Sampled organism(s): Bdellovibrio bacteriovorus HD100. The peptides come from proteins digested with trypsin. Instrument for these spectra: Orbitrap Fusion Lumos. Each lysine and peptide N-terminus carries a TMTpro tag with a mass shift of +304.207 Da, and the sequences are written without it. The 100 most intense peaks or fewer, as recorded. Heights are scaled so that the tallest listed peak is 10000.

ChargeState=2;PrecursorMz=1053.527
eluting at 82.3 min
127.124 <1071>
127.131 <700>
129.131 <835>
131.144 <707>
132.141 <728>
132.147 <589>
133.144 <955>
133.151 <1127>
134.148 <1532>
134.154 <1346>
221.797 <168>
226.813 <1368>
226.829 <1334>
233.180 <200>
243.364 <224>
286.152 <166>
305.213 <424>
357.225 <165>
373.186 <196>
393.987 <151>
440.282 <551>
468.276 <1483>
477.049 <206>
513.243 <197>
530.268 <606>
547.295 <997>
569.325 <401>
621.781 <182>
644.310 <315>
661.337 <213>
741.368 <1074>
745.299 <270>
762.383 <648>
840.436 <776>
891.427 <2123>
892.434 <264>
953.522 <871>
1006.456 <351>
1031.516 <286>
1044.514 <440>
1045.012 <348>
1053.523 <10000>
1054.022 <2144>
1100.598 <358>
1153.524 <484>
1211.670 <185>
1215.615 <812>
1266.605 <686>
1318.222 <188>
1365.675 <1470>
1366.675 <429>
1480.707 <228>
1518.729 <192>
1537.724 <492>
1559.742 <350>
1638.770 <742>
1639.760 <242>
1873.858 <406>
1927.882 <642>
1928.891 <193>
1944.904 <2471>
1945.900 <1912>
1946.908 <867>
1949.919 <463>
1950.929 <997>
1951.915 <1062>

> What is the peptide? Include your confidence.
{"YTGDVLFDETNPFQR": 0.99}

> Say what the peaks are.
127.12 = reporter, 127.13 = reporter, 129.13 = reporter, 131.14 = reporter, 132.14 = reporter, 132.15 = reporter, 133.14 = reporter, 133.15 = reporter, 134.15 = reporter, 134.15 = reporter, 286.15 = y2-NH3, 305.21 = intact tag, 373.19 = int. PFQ, 440.28 = a1, 468.28 = b1, 530.27 = y4-NH3, 547.30 = y4, 569.33 = b2, 644.31 = y5-NH3, 661.34 = y5, 741.37 = b4, 762.38 = y6, 840.44 = b5, 891.43 = y7, 892.43 = y7 isotope, 953.52 = b6, 1006.46 = y8, 1044.51 = precursor-H2O++, 1045.01 = precursor-H2O++ isotope, 1053.52 = precursor++, 1054.02 = precursor++ isotope, 1100.60 = b7, 1153.52 = y9, 1215.62 = b8, 1266.61 = y10, 1365.68 = y11, 1366.68 = y11 isotope, 1480.71 = y12, 1537.72 = y13, 1559.74 = b11, 1638.77 = y14, 1639.76 = y14 isotope

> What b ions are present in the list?
b1, b2, b4, b5, b6, b7, b8 and b11.

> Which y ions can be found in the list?
y4, y5, y6, y7, y8, y9, y10, y11, y12, y13 and y14.

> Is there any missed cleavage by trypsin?
The peptide contains none.